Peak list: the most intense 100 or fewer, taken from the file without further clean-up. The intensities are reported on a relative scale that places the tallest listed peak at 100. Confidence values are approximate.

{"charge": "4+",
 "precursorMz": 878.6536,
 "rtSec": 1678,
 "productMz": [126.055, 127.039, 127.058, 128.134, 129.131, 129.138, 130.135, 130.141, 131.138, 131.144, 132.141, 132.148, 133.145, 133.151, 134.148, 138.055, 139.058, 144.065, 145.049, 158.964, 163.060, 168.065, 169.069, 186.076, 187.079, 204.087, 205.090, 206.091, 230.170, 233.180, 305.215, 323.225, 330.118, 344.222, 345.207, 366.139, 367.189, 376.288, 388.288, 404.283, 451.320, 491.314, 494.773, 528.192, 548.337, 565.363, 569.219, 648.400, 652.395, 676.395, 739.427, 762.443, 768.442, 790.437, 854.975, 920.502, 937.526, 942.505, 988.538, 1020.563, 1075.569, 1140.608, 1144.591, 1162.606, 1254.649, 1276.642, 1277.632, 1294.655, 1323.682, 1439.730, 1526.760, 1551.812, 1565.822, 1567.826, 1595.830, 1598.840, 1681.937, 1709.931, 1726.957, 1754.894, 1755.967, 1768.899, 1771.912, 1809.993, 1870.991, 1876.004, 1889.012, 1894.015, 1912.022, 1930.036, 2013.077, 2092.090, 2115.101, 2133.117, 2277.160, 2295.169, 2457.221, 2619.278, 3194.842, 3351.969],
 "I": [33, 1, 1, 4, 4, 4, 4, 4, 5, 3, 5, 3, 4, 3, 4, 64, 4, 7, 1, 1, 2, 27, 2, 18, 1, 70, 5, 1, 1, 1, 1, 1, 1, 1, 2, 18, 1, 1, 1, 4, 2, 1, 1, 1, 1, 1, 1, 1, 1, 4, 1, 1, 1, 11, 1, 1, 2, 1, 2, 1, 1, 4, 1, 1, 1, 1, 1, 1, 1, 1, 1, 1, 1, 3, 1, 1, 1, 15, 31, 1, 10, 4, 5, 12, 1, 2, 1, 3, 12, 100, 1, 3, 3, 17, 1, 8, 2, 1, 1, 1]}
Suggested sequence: (tmtpro)-VSGQNPTSSN(HexNAc4Hex6)K(tmtpro)
P(correct): 90%
Formula: C128[13C]14H237N21[15N]4O75 | Calculated mass: 3510.5851 Da | Cleavages seen: 9 of 10 | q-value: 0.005 | Protein match: Thy-1 membrane glycoprotein (Thy1, P01830) | Protein's organism: Rattus norvegicus
Labelled peaks:
1930.036 Y1
204.087 ox HexNAc
138.055 ox HexNAc fragment
1726.957 Y0
168.065 ox HexNAc-2H2O
186.076 ox HexNAc-H2O
366.139 ox HexHexNAc
2133.117 Y2
790.437 b5
2295.169 Y3
144.065 ox HexNAc fragment
205.090 ox HexNAc+i
132.141 reporter ion
131.138 reporter ion
404.283 b1
139.058 ox HexNAc fragment+i
133.145 reporter ion
130.141 reporter ion
676.395 b4
128.134 reporter ion
129.131 reporter ion
129.138 reporter ion
134.148 reporter ion
130.135 reporter ion
131.144 reporter ion
133.151 reporter ion
132.148 reporter ion
451.320 y1
2457.221 Y4
937.526 y6
169.069 ox HexNAc-2H2O+i
988.538 b7
491.314 b2
1075.569 b8
305.215 cleaved tag
528.192 ox Hex2HexNAc
548.337 b3
1162.606 b9
762.443 a5
187.079 ox HexNAc-H2O+i
648.400 a4
206.091 ox HexNAc+2i

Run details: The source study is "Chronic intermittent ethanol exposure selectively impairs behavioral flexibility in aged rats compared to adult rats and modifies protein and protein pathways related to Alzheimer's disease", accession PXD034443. The sample was prepared from Rattus norvegicus. Experimental condition: material: hippocampus; time: aged (70 weeks old at start); tmt mix: ethanol gavage and water gavage rats; fraction: 1. Digestion of the proteins employed trypsin. Mass spectrometer used: Q Exactive HF.